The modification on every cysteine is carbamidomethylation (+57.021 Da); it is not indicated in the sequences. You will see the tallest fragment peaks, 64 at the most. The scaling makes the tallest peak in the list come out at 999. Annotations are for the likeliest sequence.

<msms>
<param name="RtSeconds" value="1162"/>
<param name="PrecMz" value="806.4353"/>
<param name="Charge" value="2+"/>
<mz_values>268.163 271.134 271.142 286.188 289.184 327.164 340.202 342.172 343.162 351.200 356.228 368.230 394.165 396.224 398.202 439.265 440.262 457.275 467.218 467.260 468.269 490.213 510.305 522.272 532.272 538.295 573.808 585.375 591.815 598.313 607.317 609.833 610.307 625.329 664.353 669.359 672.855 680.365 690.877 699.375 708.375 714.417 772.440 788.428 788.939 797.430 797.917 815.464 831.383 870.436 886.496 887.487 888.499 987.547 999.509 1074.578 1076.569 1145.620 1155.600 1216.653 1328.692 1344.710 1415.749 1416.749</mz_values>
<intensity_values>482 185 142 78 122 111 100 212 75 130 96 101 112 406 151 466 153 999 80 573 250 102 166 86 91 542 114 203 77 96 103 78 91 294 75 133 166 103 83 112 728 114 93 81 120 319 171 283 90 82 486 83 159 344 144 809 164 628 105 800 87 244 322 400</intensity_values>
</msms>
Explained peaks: 289.184 (y3 +AAK); 457.275 (y5 +PA); 585.375 (y6 +K); 714.417 (y7 +E); 815.464 (y8 +T); 886.496 (y9 +A); 987.547 (y10 +T); 1074.578 (y11 +S); 1145.620 (y12 +A); 1216.653 (y13 +A); 1344.710 (y14 +Q); 672.855 (y14++); 1415.749 (y15 +A); 708.375 (y15++); 268.163 (b3 +PVA); 396.224 (b4 +Q); 467.260 (b5 +A); 538.295 (b6 +A); 625.329 (b7 +S); 1155.600 (b12); 664.353 (y14-NH3++); 699.375 (y15-H2O++); 607.317 (b7-H2O); 368.230 (a4); 439.265 (a5); 510.305 (a6); 797.917 (precursor-NH3++); 1416.749 (y15 iso1)
Best hit: PVAQAASTATEKPAAAK - 99%
Mods: none
Precursor mass error: -4.2 ppm
Matched intensity: 70%
Backbone bonds with an ion: 12 of 16
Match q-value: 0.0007
Species: Mus musculus
Observed mass: 1610.856 Da
Termini: one end was not made by the enzyme
Residues the ladder does not order: P1-V2, P13-A14, A15-K17

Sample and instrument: Origin (species): Mus musculus. Sample conditions: material: spleen macrophages; health: beta-thalassemia; genotype: Hbbth3/+ (heterozygous beta1/beta2 globin deletion). The proteins underwent trypsin digestion. Acquired on timsTOF Pro 2.